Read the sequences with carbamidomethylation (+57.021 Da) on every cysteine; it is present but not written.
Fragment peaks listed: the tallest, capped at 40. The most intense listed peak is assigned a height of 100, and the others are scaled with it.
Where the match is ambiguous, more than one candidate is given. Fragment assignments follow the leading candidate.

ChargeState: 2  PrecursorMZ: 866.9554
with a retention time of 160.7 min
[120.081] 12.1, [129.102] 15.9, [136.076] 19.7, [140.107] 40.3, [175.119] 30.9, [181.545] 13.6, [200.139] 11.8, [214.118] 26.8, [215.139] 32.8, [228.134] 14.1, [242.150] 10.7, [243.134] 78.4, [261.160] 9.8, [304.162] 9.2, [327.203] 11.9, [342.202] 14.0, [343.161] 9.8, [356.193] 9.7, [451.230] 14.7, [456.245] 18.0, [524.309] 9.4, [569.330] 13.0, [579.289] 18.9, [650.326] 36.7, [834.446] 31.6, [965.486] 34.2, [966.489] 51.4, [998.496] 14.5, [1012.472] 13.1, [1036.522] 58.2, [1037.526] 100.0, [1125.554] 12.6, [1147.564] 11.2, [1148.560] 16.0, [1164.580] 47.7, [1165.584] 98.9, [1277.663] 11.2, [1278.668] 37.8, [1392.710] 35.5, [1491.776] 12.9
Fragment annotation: immonium F (120.081), y_1 (175.119), internal NL-28 (200.139), internal VN (214.118), a_2 (215.139), internal NL (228.134), internal LQ (242.150), b_2 (243.134), y_2 (304.162), internal VNL (327.203), b_3 (342.202), internal EVN (343.161), internal NLQ (356.193), y_3 (451.230), b_4 (456.245), b_5 (569.330), y_4 (579.289), y_5 (650.326), y_6 (834.446), y_7 (965.486), y_8 (1036.522), y_9-17 (1147.564), y_9 (1164.580), y_10 (1277.663)
Peptide call: LEVNLQAMK[Propionyl]AQFER
Posterior probability: 90%
Other possibilities: none
Mass error: -0.9 ppm
Intensity explained: 53%
Bond coverage: 12 of 13
Source protein: Myosin-9 (MYH9, P35579)
Neutral mass: 1731.896 Da
Residues whose order the peaks leave open: L1-E2

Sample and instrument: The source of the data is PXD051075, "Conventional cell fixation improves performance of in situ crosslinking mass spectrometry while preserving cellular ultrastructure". The study covers Escherichia coli and Homo sapiens. Experimental condition: strain: A549; material: cells; treatment: 4% formaldehyde fixation; dose: 1 mM labeling reagent; time: 30 min labeling; medium: Ham's F-12K with 10% FBS. Proteins were subjected to digestion with trypsin. Instrument: Orbitrap Eclipse, HCD.